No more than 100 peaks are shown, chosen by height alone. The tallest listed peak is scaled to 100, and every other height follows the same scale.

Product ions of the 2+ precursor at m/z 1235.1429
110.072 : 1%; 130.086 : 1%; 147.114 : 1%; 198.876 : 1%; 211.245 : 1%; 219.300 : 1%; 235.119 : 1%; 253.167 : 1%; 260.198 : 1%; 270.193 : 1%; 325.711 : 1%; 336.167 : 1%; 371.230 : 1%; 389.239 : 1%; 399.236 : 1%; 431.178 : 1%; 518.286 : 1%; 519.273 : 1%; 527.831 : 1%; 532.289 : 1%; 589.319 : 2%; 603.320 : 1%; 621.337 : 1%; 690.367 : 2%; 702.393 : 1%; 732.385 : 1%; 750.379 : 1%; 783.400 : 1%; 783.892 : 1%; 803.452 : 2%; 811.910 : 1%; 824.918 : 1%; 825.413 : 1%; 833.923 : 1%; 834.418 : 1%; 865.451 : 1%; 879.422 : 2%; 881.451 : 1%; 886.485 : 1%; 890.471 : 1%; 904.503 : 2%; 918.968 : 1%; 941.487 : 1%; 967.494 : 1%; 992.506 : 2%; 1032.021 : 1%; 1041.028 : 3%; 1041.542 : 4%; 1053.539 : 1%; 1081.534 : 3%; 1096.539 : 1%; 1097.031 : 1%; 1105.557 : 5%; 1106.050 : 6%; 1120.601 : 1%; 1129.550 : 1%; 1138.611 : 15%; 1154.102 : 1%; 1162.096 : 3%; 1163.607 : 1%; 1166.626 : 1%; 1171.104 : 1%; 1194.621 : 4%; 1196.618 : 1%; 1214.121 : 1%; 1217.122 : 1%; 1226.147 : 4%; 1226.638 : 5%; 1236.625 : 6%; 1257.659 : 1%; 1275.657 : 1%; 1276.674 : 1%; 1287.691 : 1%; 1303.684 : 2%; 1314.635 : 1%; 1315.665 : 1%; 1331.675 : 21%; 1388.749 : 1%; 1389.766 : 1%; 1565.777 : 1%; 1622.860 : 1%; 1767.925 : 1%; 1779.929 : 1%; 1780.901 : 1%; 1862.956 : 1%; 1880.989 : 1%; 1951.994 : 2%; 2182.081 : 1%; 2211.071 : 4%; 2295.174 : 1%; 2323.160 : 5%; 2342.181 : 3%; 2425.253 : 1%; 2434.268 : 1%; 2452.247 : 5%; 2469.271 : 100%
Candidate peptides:
#1 IREFGVYSELHPHTLTAEEIK | 0.99
Modified residues: none | Error: +0.5 ppm | Bond coverage: 16 of 20 | Protein match: GMP synthase [glutamine-hydrolyzing] (guaA, P29727) | Protein's organism: Bacillus subtilis | Neutral mass: 2468.271 Da
Peak identities: 147.114 y1, 260.198 y2, 389.239 y3, 518.286 y4, 589.319 y5, 690.367 y6, 803.452 y7, 904.503 y8, 1138.611 y10, 1275.657 y11, 1388.749 y12, 1767.925 y15, 270.193 b2, 399.236 b3, 603.320 b5, 702.393 b6, 865.451 b7, 1081.534 b9, 1194.621 b10, 1331.675 b11, 1565.777 b13, 783.400 b13++, 833.923 b14++, 1779.929 b15, 890.471 b15++, 1880.989 b16, 1951.994 b17, 1041.028 b18++, 1105.557 b19++, 2323.160 b20, 1162.096 b20++, 130.086 y1-NH3, 371.230 y3-H2O, 886.485 y8-H2O, 1120.601 y10-H2O, 1257.659 y11-H2O, 2182.081 y19-H2O, 253.167 b2-NH3, 1314.635 b11-NH3, 824.918 b14-H2O++, 881.451 b15-H2O++, 1862.956 b16-H2O, 967.494 b17-H2O++, 1032.021 b18-H2O++, 1096.539 b19-H2O++, 1097.031 b19-NH3++, 1053.539 a9, 1166.626 a10, 1303.684 a11, 2295.174 a20, 1226.147 prec-H2O++, 2469.271 prec, 336.167 int. PHT, 431.178 int. TAEE, 621.337 int. PHTLTA, 110.072 immonium H, 825.413 b14-H2O++ isotope, 834.418 b14++ isotope, 1106.050 b19++ isotope, 1226.638 prec-H2O++ isotope

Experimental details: Material from Bacillus subtilis subsp. subtilis str. 168 was analysed. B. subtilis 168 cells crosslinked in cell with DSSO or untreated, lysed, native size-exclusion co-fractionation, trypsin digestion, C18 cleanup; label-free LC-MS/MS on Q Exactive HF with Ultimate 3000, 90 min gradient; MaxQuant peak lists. Conditions of this sample: strain: 168. Digestion of the proteins employed trypsin.